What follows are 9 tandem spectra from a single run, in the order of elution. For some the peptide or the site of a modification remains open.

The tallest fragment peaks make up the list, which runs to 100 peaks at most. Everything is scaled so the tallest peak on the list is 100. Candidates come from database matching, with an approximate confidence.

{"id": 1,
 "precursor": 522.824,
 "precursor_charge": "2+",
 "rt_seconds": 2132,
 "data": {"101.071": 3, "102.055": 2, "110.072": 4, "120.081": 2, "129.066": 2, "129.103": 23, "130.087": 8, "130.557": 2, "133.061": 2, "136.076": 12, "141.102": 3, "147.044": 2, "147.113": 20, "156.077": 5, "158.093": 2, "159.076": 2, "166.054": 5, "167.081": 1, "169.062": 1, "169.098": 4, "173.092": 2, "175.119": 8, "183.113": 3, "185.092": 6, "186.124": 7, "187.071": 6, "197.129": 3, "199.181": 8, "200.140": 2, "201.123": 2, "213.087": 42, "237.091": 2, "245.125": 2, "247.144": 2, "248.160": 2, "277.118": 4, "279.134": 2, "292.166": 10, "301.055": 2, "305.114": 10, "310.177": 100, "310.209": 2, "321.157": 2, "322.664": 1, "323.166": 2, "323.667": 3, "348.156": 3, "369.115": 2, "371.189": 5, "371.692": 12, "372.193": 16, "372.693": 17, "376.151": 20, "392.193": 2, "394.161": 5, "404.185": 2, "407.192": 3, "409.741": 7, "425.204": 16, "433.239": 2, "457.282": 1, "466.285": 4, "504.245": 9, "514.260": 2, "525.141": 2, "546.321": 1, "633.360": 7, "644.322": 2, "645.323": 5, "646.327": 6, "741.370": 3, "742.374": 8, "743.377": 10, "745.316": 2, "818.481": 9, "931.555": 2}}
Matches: {"IIK[Carbamidomethyl]SAINTK": "about even, 40%"}
Neutral mass: 1043.633 Da
Peak assignments:
m/z 147.113: y1
m/z 248.160: y2
m/z 546.321: y5
m/z 633.360: y6
m/z 818.481: y7
m/z 409.741: y7++
m/z 931.555: y8
m/z 466.285: y8++
m/z 129.103: y1-H2O
m/z 130.087: y1-NH3
m/z 457.282: y4-H2O
m/z 199.181: a2

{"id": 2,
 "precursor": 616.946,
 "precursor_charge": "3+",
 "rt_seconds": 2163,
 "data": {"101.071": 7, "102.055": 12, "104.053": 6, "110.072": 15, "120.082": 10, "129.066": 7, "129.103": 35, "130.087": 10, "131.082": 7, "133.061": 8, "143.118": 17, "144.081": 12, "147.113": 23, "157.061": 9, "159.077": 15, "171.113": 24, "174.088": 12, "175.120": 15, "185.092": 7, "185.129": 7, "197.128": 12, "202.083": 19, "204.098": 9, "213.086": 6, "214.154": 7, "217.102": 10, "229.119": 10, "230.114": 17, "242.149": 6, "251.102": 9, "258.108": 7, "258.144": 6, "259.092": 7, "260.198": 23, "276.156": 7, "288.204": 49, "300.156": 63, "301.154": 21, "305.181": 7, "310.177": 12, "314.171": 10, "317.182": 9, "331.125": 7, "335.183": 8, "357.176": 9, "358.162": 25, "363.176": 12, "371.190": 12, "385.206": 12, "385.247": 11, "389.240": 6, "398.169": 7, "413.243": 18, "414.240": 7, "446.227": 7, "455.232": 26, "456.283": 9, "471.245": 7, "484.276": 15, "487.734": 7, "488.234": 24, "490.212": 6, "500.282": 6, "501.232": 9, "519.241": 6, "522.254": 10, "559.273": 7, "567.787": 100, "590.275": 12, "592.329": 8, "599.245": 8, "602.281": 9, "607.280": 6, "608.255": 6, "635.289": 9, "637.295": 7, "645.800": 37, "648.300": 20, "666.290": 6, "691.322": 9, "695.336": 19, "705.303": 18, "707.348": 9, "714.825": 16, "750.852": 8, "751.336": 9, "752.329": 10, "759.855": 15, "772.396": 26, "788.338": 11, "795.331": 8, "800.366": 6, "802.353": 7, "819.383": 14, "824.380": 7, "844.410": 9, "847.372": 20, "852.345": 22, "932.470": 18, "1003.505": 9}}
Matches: {"NSEEVSANSSHN[Deamidated]SSLSAK": "highly likely, 95%"}
Neutral mass: 1847.816 Da
Peak assignments:
m/z 147.113: y1
m/z 305.181: y3
m/z 592.329: y6
m/z 707.348: y7
m/z 844.410: y8
m/z 602.281: y12++
m/z 645.800: y13++
m/z 695.336: y14++
m/z 759.855: y15++
m/z 824.380: y16++
m/z 202.083: b2
m/z 331.125: b3
m/z 129.103: y1-H2O
m/z 130.087: y1-NH3
m/z 501.232: y10-NH3++
m/z 637.295: y13-NH3++
m/z 750.852: y15-H2O++
m/z 751.336: y15-NH3++
m/z 174.088: a2
m/z 102.055: immonium E
m/z 110.072: immonium H

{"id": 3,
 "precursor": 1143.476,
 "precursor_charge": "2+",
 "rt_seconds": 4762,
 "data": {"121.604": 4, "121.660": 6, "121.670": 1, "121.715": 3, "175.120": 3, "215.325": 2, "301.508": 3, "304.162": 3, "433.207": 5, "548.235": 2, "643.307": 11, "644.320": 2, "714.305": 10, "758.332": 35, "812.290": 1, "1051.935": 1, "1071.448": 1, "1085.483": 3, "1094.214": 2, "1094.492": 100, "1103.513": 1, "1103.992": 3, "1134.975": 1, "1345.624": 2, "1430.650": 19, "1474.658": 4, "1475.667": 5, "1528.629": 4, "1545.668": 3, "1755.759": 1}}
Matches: {"LREEDDPYVVEEPS[Phospho]DEER": "almost certain, 98%"}
From protein: E2F associated phosphoprotein (EAPP, A0A8V0XJI1); Organism: Gallus gallus; Neutral mass: 2284.937 Da
Peak assignments:
m/z 175.120: y1
m/z 304.162: y2
m/z 433.207: y3
m/z 548.235: y4
m/z 812.290: y6
m/z 1528.629: y12
m/z 643.307: b5
m/z 758.332: b6
m/z 1345.624: b11
m/z 1474.658: b12
m/z 714.305: y6-H3PO4
m/z 1071.448: y9-H3PO4
m/z 1430.650: y12-H3PO4
m/z 1545.668: y13-H3PO4
m/z 1755.759: b15-H3PO4
m/z 1094.492: p-H3PO4++
m/z 1134.975: p-NH3++
m/z 1475.667: b12 isotope

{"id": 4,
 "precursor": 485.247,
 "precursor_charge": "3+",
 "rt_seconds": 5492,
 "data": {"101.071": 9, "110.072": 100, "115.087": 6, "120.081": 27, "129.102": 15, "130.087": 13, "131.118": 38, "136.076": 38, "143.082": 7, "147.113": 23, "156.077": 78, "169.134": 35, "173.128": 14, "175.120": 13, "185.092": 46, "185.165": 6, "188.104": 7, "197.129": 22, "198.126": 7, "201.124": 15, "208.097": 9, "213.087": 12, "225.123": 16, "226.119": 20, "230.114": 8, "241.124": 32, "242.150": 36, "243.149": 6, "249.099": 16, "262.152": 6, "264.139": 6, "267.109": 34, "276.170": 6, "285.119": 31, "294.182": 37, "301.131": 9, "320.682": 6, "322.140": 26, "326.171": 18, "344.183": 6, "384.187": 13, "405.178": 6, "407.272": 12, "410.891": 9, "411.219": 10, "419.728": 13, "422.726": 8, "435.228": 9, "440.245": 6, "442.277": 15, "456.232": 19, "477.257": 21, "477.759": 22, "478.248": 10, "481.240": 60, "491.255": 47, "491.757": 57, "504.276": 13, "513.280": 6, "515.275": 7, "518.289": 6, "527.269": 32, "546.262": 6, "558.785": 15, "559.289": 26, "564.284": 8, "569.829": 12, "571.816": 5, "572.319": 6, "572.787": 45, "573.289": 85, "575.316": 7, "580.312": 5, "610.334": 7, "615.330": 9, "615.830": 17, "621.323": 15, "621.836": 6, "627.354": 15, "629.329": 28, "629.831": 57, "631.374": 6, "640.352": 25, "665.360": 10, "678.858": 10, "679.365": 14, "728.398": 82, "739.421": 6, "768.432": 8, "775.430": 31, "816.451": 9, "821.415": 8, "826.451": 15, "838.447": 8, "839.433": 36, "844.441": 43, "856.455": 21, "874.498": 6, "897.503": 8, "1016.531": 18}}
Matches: {"DPPQW[Trp->Kynurenin]SVLAGHSR": "more likely than not, 75%"}
Neutral mass: 1452.719 Da
Peak assignments:
m/z 175.120: y1
m/z 262.152: y2
m/z 456.232: y4
m/z 527.269: y5
m/z 264.139: y5++
m/z 640.352: y6
m/z 320.682: y6++
m/z 739.421: y7
m/z 826.451: y8
m/z 1016.531: y9
m/z 621.323: y11++
m/z 213.087: b2
m/z 564.284: y10-NH3++
m/z 185.092: a2
m/z 101.071: immonium Q
m/z 110.072: immonium H

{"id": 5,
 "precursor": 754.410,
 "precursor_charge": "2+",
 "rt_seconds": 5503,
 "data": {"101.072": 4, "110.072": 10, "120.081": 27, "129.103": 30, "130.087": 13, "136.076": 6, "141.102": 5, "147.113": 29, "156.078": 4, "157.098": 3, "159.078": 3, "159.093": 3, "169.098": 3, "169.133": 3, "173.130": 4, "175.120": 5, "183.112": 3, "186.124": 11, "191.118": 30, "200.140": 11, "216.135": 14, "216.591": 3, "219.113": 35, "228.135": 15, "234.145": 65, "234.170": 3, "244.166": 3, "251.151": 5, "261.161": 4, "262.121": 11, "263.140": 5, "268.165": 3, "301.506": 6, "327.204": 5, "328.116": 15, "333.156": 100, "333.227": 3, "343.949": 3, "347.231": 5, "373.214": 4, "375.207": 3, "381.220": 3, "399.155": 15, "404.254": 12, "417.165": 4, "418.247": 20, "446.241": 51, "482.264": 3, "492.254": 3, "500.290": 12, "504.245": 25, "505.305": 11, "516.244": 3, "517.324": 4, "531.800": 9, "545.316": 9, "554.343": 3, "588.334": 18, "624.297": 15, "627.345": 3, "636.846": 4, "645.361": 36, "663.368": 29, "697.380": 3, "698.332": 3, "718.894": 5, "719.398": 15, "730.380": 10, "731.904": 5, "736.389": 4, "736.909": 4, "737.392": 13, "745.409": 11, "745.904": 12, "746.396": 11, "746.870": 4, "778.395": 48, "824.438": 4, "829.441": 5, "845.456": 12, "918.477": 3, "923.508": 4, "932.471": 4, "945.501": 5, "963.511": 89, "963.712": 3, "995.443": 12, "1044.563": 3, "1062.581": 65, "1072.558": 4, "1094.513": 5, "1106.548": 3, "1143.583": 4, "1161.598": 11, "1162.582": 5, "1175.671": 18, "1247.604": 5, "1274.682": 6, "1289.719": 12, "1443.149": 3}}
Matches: {"AFNLVK[Carbamidomethyl]DSATGLSK": "highly likely, 90%"}
Neutral mass: 1506.805 Da
Peak assignments:
m/z 147.113: y1
m/z 234.145: y2
m/z 347.231: y3
m/z 404.254: y4
m/z 505.305: y5
m/z 663.368: y7
m/z 778.395: y8
m/z 963.511: y9
m/z 482.264: y9++
m/z 1062.581: y10
m/z 531.800: y10++
m/z 1175.671: y11
m/z 588.334: y11++
m/z 1289.719: y12
m/z 645.361: y12++
m/z 718.894: y13++
m/z 219.113: b2
m/z 333.156: b3
m/z 446.241: b4
m/z 545.316: b5
m/z 845.456: b7
m/z 932.471: b8
m/z 1161.598: b11
m/z 1274.682: b12
m/z 129.103: y1-H2O
m/z 130.087: y1-NH3
m/z 216.135: y2-H2O
m/z 945.501: y9-H2O
m/z 1044.563: y10-H2O
m/z 636.846: y12-NH3++
m/z 1143.583: b11-H2O
m/z 191.118: a2
m/z 418.247: a4
m/z 745.409: p-H2O++
m/z 745.904: p-NH3++
m/z 159.078: int(SA)
m/z 200.140: int(NL-CO)
m/z 228.135: int(NL)
m/z 262.121: int(FN)
m/z 327.204: int(NLV)
m/z 375.207: int(FNL)
m/z 120.081: immonium F

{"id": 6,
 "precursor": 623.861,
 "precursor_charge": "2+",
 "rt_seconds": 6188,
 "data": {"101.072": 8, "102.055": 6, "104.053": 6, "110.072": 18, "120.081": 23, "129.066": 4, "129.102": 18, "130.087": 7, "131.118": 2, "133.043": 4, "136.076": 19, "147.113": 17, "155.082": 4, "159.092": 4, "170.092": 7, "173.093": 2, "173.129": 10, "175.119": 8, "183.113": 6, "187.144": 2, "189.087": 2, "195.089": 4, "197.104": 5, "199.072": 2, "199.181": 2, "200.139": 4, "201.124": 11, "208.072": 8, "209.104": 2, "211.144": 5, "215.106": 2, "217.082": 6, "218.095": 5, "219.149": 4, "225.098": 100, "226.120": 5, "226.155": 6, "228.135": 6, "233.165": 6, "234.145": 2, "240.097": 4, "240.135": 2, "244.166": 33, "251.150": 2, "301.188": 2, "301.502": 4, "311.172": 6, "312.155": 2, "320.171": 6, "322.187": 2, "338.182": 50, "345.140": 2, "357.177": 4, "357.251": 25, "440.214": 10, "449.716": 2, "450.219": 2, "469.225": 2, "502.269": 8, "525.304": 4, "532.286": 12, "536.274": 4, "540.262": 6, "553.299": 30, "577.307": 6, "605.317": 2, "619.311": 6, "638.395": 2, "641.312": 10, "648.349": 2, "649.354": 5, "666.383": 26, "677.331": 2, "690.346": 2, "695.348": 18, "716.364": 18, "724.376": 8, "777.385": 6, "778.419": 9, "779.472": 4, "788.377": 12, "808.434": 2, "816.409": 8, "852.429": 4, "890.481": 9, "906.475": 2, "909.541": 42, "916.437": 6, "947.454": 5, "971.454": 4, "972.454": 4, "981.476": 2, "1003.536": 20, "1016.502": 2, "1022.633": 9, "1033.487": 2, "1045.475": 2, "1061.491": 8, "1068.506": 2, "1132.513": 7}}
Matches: {"SHIPVNELIPK": "almost certain, 99%"}
From protein: Mitochondrial poly(A) polymerase (MTPAP, F1NBW0); Organism: Gallus gallus; Neutral mass: 1245.707 Da
Peak assignments:
m/z 147.113: y1
m/z 244.166: y2
m/z 357.251: y3
m/z 909.541: y8
m/z 1022.633: y9
m/z 225.098: b2
m/z 338.182: b3
m/z 648.349: b6
m/z 777.385: b7
m/z 890.481: b8
m/z 129.102: y1-H2O
m/z 130.087: y1-NH3
m/z 226.155: y2-H2O
m/z 320.171: b3-H2O
m/z 197.104: a2
m/z 311.172: int(PVN)
m/z 357.177: int(NEL)
m/z 440.214: int(PVNE)
m/z 553.299: int(PVNEL)
m/z 666.383: int(PVNELI)
m/z 102.055: immonium E
m/z 110.072: immonium H

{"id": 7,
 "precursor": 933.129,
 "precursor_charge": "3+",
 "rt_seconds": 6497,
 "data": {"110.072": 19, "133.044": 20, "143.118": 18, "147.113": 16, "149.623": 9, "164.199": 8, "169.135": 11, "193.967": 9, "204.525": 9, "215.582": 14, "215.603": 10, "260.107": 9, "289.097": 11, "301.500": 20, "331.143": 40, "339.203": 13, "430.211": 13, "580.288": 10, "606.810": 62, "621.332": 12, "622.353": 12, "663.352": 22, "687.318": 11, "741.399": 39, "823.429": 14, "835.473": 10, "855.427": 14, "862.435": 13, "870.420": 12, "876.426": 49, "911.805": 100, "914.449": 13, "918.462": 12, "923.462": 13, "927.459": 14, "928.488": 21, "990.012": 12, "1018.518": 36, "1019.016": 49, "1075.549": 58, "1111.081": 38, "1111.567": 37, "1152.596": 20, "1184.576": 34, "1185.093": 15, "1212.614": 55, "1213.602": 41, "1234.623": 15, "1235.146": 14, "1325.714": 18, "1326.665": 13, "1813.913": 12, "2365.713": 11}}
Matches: {"AVC[Carbamidomethyl]VM[Oxidation]K[Carbamidomethyl]GDGPVEGVIHFQQQGSGPVK": "about even, 40%"}
Neutral mass: 2796.365 Da
Peak assignments:
m/z 147.113: y1
m/z 928.488: y9
m/z 1075.549: y10
m/z 1212.614: y11
m/z 606.810: y11++
m/z 1325.714: y12
m/z 663.352: y12++
m/z 741.399: y14++
m/z 990.012: y19++
m/z 1018.518: y20++
m/z 1111.081: y21++
m/z 1184.576: y22++
m/z 876.426: y24+++
m/z 331.143: b3
m/z 430.211: b4
m/z 687.318: b13++
m/z 1152.596: y22-CH4SO++
m/z 870.420: b8-CH4SO
m/z 143.118: a2
m/z 911.805: p-CH4SO+++
m/z 927.459: p-NH3+++
m/z 260.107: int(VC[Carbamidomethyl])
m/z 110.072: immonium H
m/z 133.044: immonium C(cam)
m/z 1019.016: y20++ isotope

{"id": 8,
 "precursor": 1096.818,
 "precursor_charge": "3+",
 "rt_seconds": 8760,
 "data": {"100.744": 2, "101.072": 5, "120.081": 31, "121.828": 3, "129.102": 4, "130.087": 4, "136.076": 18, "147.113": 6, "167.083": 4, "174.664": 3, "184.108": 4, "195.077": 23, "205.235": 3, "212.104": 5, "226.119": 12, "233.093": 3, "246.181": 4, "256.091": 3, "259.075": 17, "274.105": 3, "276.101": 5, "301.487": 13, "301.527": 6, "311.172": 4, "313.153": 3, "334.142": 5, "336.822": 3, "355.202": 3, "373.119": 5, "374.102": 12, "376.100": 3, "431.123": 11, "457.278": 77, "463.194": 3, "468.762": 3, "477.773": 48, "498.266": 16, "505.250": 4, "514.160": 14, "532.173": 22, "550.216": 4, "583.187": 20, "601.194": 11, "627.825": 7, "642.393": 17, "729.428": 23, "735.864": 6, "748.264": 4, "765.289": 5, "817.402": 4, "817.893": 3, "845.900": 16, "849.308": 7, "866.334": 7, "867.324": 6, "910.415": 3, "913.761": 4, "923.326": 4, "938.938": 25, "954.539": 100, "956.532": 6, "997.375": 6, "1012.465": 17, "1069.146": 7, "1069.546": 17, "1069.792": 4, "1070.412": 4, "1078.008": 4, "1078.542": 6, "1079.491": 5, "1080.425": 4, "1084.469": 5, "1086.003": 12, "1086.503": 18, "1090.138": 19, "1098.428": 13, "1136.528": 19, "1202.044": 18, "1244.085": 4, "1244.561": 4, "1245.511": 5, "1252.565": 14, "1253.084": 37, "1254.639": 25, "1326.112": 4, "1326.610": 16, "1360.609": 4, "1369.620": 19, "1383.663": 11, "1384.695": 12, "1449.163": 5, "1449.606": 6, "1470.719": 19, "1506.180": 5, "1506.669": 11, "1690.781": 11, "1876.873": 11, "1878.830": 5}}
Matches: {"QM[Oxidation]DGTSFTMTFFGEGYSEGQDPQSGKPNVK selected as M+2": "almost certain, 99%"}
Neutral mass: 3287.432 Da (M+2 peak)
Peak assignments:
m/z 147.113: y1
m/z 246.181: y2
m/z 457.278: y4
m/z 642.393: y6
m/z 729.428: y7
m/z 954.539: y9
m/z 477.773: y9++
m/z 1069.546: y10
m/z 1254.639: y12
m/z 627.825: y12++
m/z 1383.663: y13
m/z 1470.719: y14
m/z 735.864: y14++
m/z 817.402: y15++
m/z 1690.781: y16
m/z 845.900: y16++
m/z 910.415: y17++
m/z 1876.873: y18
m/z 938.938: y18++
m/z 1012.465: y19++
m/z 1086.003: y20++
m/z 1136.528: y21++
m/z 1202.044: y22++
m/z 1252.565: y23++
m/z 1326.112: y24++
m/z 1369.620: y25++
m/z 1506.180: y28++
m/z 276.101: b2
m/z 129.102: y1-H2O
m/z 130.087: y1-NH3
m/z 468.762: y9-H2O++
m/z 1360.609: y25-H2O++
m/z 212.104: b2-CH4SO
m/z 259.075: b2-NH3
m/z 373.119: b3-H2O
m/z 374.102: b3-NH3
m/z 431.123: b4-NH3
m/z 532.173: b5-NH3
m/z 765.289: b7-H2O
m/z 866.334: b8-H2O
m/z 867.324: b8-NH3
m/z 997.375: b9-H2O
m/z 1098.428: b10-H2O
m/z 1245.511: b11-H2O
m/z 1449.606: b13-H2O
m/z 101.072: a1
m/z 1090.138: p-H2O+++
m/z 226.119: int(PQ)
m/z 233.093: int(TM)
m/z 256.091: int(DGT-H2O)
m/z 274.105: int(DGT)
m/z 311.172: int(PNV)
m/z 313.153: int(PQS)
m/z 334.142: int(TMT)
m/z 498.266: int(PQSGK)
m/z 120.081: immonium F
m/z 136.076: immonium Y
m/z 1086.503: y20++ isotope
m/z 1326.610: y24++ isotope
m/z 1506.669: y28++ isotope

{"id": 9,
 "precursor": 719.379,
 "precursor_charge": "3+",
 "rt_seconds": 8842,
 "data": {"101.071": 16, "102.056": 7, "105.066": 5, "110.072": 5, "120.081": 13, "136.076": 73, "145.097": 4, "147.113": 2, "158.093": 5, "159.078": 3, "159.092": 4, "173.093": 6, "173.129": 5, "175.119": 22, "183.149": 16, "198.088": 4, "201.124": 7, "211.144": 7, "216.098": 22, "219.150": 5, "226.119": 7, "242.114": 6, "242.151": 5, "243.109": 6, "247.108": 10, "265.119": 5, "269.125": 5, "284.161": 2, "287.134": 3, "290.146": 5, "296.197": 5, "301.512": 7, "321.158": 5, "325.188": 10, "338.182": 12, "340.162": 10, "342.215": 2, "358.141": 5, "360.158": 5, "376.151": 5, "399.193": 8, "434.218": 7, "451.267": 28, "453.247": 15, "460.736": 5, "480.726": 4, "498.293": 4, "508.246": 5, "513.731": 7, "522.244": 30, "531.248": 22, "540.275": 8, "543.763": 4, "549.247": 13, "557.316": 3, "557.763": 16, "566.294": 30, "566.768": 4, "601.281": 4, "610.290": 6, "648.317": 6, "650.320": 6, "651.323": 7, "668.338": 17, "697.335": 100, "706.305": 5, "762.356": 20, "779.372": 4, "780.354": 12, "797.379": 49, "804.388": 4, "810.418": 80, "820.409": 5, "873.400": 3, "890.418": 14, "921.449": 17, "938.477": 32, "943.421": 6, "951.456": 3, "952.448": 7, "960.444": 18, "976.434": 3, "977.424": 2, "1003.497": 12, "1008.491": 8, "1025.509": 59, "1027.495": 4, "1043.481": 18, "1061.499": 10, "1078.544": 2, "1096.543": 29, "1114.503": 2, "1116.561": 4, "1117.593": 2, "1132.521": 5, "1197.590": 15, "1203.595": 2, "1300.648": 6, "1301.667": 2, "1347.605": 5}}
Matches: {"LSLTTPQNPSLLQNVDMQR selected as M+1": "highly likely, 90%"}
From protein: Nuclear receptor coactivator 6 (NCOA6, A0A8V0ZRM6); Organism: Gallus gallus; Neutral mass: 2155.115 Da (M+1 peak)
Peak assignments:
m/z 175.119: y1
m/z 434.218: y3
m/z 549.247: y4
m/z 648.317: y5
m/z 762.356: y6
m/z 890.418: y7
m/z 1003.497: y8
m/z 1116.561: y9
m/z 1203.595: y10
m/z 1300.648: y11
m/z 820.409: y14++
m/z 921.449: y16++
m/z 201.124: b2
m/z 158.093: y1-NH3
m/z 873.400: y7-NH3
m/z 296.197: b3-H2O
m/z 498.293: b5-H2O
m/z 173.129: a2
m/z 101.071: immonium Q

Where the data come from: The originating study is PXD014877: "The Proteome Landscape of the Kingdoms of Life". The sample: organism: Gallus gallus; fraction: high-pH fraction 7. The digest was prepared with trypsin. Instrument and fragmentation method: Q Exactive, HCD.